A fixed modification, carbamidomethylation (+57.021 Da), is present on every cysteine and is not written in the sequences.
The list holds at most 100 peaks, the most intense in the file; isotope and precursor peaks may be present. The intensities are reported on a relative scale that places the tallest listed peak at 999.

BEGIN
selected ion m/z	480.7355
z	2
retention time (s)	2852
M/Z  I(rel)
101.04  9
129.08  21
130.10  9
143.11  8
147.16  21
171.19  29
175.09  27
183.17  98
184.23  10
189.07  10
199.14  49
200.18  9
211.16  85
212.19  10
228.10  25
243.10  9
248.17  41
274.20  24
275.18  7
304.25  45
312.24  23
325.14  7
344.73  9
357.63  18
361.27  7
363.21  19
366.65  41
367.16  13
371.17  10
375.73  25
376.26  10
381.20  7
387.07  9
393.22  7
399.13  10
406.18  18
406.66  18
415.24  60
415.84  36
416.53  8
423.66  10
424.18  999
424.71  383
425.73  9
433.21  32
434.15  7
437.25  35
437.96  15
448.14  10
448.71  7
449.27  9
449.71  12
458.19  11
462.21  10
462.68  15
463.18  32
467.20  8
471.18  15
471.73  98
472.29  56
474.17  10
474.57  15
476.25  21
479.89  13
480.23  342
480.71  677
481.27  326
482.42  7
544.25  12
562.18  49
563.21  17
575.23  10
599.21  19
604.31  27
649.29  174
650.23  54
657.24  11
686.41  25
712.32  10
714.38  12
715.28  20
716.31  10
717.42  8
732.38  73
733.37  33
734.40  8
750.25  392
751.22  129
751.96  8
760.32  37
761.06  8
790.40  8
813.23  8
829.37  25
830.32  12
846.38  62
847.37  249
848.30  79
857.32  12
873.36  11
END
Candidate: LPTSEEER (confidence 99%)
PTMs: none | Chemical formula: C39H65N11O17 | Theoretical neutral mass: 959.4560 Da | Precursor mass error: +0.5 ppm | Backbone bonds with an ion: 7 of 7 | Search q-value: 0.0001 | Precursor neutral mass: 959.456 Da | Order not fixed by the main ion series: none
Fragment assignments: y1 175.09, a2 183.17, b2 211.16, y2 304.25, b3 312.24, y6++ 375.73, y7++ 424.18, y3 433.21, y3 isotope 434.15, precursor-H2O++ 471.73, y4 562.18, y4 isotope 563.21, y5 649.29, y5 isotope 650.23, y6-H2O 732.38, y6 750.25, y6 isotope 751.22, y7-H2O 829.37, y7 847.37, y7 isotope 848.30

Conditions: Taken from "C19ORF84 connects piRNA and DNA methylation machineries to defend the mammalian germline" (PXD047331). Derived from Mus musculus. Proteolytic enzyme: trypsin. Instrument and fragmentation method: Orbitrap Fusion Lumos, HCD. Fragments were measured at unit resolution, so match them within 0.5 m/z.